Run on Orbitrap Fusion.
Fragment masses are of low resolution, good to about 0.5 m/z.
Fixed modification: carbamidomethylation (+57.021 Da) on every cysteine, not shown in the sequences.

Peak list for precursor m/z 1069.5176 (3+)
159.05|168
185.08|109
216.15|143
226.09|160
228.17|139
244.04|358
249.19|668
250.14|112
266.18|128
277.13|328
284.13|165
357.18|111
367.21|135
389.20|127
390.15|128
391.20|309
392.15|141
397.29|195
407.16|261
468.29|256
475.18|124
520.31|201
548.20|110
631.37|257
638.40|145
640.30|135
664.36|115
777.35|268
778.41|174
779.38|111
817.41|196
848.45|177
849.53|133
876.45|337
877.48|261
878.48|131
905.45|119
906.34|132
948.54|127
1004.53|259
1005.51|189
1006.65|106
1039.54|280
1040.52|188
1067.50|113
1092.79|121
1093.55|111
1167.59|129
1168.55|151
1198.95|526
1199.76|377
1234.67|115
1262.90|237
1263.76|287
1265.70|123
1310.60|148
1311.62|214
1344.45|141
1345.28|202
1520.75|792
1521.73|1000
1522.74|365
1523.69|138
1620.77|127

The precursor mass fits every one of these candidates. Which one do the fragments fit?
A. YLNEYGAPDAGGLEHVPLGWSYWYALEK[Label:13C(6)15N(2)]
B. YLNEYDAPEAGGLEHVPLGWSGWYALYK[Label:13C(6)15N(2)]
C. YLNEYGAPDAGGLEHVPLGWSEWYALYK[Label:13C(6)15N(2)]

Answer A: YLNEYGAPDAGGLEHVPLGWSYWYALEK[Label:13C(6)15N(2)]. Matched b and y ions by option: 18 for A, 7 for B and 14 for C.

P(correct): 99%
Assignments: 284.13 (y2 +EK[Label:13C(6)15N(2)]), 397.29 (y3 +L), 468.29 (y4 +A), 631.37 (y5 +Y), 817.41 (y6 +W), 1067.50 (y8 +SY), 1310.60 (y10 +GW), 1520.75 (y12 +PL), 1092.79 (y19^2), 1198.95 (y21^2 +PD), 1262.90 (y23^2 +GA), 1344.45 (y24^2 +Y), 277.13 (b2 +YL), 391.20 (b3 +N), 520.31 (b4 +E), 266.18 (y2-18), 249.19 (a2), 159.05 (immonium W)